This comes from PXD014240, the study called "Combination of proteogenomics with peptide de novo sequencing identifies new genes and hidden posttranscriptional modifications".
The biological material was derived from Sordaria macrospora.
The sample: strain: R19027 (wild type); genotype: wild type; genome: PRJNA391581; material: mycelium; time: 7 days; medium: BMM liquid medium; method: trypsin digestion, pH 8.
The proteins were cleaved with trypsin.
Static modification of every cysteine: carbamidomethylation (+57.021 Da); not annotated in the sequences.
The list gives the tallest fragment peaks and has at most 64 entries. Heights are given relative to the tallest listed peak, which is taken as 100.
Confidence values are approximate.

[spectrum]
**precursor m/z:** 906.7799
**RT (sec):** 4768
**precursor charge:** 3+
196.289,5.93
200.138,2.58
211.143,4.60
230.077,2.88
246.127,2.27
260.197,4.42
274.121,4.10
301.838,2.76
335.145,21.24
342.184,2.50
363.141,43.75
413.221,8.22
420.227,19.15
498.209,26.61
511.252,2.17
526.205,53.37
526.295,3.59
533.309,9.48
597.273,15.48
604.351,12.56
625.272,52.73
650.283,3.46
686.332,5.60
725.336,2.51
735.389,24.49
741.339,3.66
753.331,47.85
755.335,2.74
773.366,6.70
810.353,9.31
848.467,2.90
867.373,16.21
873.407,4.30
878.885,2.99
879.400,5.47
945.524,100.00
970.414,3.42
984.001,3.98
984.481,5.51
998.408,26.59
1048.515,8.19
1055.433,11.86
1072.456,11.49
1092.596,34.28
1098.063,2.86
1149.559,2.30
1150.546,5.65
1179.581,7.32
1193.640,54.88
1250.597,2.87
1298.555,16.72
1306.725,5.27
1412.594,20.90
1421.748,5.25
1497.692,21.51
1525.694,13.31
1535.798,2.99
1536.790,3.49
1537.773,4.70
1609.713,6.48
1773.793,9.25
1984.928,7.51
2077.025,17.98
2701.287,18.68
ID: [-17.0265]-QGGHYVQGGMGKDNITFPIMALCIK, secure, 99%
Calculated mass: 2717.3128 Da
Error: +1.9 ppm
Backbone bonds with an ion: 20 of 24
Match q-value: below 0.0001
Observed mass: 2717.318 Da
Residues the ladder does not order: Q1-H4, I24-K25
What each peak is: 945.524 = y8 | 1193.640 = y10 | 526.205 = b5 | 625.272 = b6 | 753.331 = b7 | 363.141 = b4 | 1092.596 = y9 | 498.209 = a5 | 998.408 = b10 | 735.389 = y6 | 1497.692 = a15 | 335.145 = a4 | 1412.594 = b14 | 420.227 = y3 | 2077.025 = y19-17 | 1298.555 = b13 | 867.373 = b9 | 1525.694 = b15 | 604.351 = y5 | 1055.433 = b11 | 533.309 = y4 | 810.353 = b8 | 1773.793 = b17 | 413.221 = int. PIMA | 1609.713 = b16-17 | 686.332 = int. PIMALC | 1306.725 = y11 | 211.143 = int. PI | 260.197 = y2 | 274.121 = int. LC | 1536.790 = y13+i | 970.414 = a10 | 1535.798 = y13 | 878.885 = b17-17^2 | 848.467 = y7 | 230.077 = int. DN | 725.336 = a7 | 342.184 = int. PIM | 246.127 = int. LC-28